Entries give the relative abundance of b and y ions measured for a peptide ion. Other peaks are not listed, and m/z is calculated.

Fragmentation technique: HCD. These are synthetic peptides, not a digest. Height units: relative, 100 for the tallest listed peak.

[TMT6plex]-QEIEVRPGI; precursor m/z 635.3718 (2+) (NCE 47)
    286.18, 56.0 "y3"
    358.23, 46.0 "b1"
    442.28, 9.0 "y4"
    487.27, 100.0 "b2"
    492.79, 6.0 "b6++"
    541.35, 45.0 "y5"
    600.36, 55.0 "b3"
    670.39, 13.0 "y6"
    729.40, 72.0 "b4"
    783.47, 12.0 "y7"
    828.47, 17.0 "b5"
    912.51, 6.0 "y8"

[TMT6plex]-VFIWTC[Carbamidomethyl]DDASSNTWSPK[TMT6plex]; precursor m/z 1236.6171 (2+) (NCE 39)
    329.24, 51.0 "b1"
    376.28, 22.0 "y1"
    473.33, 100.0 "y2"
    476.31, 76.0 "b2"
    560.36, 30.0 "y3"
    589.39, 58.0 "b3"
    746.44, 11.0 "y4"
    775.47, 18.0 "b4"
    847.49, 7.0 "y5"
    876.52, 8.0 "b5"
    961.53, 3.0 "y6"
    1135.59, 4.0 "y8"
    1151.58, 9.0 "b7"
    1206.63, 5.0 "y9"
    1266.60, 12.0 "b8"
    1321.66, 4.0 "y10"
    1337.64, 5.0 "b9"

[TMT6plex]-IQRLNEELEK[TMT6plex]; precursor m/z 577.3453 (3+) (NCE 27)
    309.70, 8.0 "y3++"
    314.21, 27.0 "b3++"
    343.25, 18.0 "b1"
    370.75, 10.0 "b4++"
    376.28, 57.0 "y1"
    427.77, 12.0 "b5++"
    492.30, 85.0 "b6++"
    505.32, 63.0 "y2"
    556.82, 100.0 "b7++"
    613.36, 32.0 "b8++"
    618.40, 71.0 "y3"
    677.88, 36.0 "b9++"
    694.39, 16.0 "y9++"
    747.45, 24.0 "y4"
    876.49, 6.0 "y5"